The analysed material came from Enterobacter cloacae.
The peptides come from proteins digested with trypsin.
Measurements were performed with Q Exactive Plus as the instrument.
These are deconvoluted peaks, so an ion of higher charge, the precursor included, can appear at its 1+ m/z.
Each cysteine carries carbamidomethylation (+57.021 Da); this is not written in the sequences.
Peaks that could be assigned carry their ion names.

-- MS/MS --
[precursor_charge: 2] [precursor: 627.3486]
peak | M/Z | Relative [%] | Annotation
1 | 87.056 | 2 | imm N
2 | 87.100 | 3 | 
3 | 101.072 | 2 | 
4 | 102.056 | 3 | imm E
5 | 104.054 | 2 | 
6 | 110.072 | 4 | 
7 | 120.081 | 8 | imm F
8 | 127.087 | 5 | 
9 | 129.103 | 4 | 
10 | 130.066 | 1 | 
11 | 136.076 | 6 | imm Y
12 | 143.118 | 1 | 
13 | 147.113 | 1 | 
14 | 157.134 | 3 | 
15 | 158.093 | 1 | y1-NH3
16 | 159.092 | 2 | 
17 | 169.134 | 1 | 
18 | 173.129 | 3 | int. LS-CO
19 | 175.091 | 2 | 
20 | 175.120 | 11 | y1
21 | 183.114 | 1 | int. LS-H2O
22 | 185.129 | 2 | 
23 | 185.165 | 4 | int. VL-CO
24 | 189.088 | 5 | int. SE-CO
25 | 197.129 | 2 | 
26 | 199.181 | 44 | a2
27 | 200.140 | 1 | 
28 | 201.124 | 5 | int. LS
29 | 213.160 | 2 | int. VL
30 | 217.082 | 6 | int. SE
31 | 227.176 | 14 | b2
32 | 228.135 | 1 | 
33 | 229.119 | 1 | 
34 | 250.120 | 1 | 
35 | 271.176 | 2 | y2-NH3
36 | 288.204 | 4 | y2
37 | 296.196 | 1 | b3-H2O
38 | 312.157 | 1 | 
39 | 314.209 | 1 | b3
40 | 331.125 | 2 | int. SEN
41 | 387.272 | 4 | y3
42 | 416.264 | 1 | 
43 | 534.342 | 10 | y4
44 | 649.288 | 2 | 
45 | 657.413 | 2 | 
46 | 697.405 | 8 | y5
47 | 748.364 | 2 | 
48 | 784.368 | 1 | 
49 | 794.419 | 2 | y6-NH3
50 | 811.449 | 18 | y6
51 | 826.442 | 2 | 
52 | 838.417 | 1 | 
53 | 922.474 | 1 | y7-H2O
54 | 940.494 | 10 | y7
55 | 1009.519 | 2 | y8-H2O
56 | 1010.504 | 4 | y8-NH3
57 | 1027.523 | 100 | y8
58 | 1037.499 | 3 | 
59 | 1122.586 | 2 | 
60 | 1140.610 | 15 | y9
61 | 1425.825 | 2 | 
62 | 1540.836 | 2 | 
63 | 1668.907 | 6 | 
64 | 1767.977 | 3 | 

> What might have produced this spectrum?
ILSENYFVLR 0.99

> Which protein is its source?
GDP-mannose pyrophosphatase (TUM16652_17550, A0ABD0BNR9), residues 12 to 21 (not unique: other genes encoding it, 6).

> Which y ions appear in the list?
y1, y2, y3, y4, y5, y6, y7, y8 and y9.